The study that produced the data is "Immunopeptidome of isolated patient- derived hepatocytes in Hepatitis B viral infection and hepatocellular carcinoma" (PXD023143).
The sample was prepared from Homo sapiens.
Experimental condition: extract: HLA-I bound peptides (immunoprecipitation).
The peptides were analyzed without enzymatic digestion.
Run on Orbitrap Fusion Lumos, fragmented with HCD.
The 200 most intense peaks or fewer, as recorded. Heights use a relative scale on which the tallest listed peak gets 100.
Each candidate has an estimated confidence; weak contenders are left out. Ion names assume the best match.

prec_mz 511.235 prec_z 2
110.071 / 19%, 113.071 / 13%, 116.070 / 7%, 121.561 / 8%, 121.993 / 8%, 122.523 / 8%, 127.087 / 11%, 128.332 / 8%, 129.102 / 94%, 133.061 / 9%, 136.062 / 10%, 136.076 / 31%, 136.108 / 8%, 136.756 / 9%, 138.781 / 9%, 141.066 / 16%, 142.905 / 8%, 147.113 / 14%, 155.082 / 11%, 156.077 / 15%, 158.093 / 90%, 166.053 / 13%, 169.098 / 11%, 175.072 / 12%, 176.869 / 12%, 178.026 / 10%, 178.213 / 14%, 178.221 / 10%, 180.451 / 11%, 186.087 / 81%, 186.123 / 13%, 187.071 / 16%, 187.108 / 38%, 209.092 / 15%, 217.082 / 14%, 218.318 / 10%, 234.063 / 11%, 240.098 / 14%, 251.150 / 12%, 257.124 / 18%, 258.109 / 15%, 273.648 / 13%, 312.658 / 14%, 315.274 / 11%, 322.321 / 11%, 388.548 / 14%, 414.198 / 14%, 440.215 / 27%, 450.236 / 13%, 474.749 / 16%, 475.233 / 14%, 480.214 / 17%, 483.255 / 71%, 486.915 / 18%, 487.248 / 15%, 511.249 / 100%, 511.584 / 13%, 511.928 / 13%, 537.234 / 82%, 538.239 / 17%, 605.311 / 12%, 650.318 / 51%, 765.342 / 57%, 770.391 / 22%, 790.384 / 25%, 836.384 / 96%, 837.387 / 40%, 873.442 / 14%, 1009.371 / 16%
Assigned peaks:
158.09: a2
166.05: y1
186.09: b2
240.10: b3-17
257.12: b3
258.11: internal-AAD
480.21: y4
537.23: y5
538.24: y5 M+1
650.32: y6
765.34: y7
836.38: y8
837.39: y8 M+1
Possible identities: {"NAADLGKDAM(ox)": "99%"}
Mods: oxidation on M10; Formula: C40H68N12O17S; Monoisotopic mass: 1020.4546 Da; Source protein: Zinc finger and BTB domain-containing protein 2 (ZBTB2, Q8N680); Location: 298-307; Species: Homo sapiens; Measured neutral mass: 1020.455 Da